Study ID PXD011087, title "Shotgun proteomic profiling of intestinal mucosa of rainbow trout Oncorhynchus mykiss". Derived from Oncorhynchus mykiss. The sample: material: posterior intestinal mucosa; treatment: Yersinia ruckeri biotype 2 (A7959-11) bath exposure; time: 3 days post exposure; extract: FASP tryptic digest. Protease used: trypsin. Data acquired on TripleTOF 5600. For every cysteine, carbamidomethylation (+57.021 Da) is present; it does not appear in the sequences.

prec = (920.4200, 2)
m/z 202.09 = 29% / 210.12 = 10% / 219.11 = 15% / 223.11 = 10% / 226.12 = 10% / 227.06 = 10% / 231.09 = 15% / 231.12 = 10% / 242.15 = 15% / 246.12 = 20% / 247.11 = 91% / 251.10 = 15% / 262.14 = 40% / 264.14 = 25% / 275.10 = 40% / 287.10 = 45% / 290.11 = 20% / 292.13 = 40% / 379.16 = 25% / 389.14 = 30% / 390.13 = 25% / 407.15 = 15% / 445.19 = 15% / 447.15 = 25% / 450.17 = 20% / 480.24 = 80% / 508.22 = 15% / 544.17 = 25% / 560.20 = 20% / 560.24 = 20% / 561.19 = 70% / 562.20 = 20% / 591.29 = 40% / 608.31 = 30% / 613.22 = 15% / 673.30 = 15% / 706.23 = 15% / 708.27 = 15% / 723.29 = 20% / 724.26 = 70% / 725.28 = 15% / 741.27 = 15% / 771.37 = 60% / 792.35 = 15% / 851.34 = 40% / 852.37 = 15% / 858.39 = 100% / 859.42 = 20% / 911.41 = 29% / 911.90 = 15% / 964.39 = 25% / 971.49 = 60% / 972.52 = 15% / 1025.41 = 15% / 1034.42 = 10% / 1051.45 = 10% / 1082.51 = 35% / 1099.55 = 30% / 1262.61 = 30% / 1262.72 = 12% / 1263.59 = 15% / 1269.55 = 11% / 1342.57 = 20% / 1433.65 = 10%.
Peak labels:
- 262.14: y2 +DK
- 480.24: y4 +FA
- 608.31: y5 +Q
- 771.37: y6 +Y
- 858.39: y7 +S
- 971.49: y8 +I
- 1099.55: y9 +Q
- 1262.61: y10 +Y
- 1433.65: y12 +GN
- 292.13: b2 +QY
- 407.15: b3 +D
- 741.27: b6 +GNY
- 591.29: y5-NH3
- 1082.51: y9-NH3
- 275.10: b2-NH3
- 389.14: b3-H2O
- 390.13: b3-NH3
- 447.15: b4-NH3
- 561.19: b5-NH3
- 724.26: b6-NH3
- 851.34: b7-H2O
- 1051.45: b9-H2O
- 1342.57: b11-H2O
- 264.14: a2
- 379.16: a3
- 911.41: precursor-H2O++
- 911.90: precursor-NH3++
- 251.10: int. SY
- 287.10: int. DGN
First choice: QYDGNYQISYQFADK
Confidence: 0.90
Calculated mass: 1838.8111 Da; Precursor error: +7.8 ppm; Intensity explained: 63%; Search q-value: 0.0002; Protein's organism: Oncorhynchus mykiss; Stretches of unproven order: Q1-Y2, G4-N5, F12-A13, D14-K15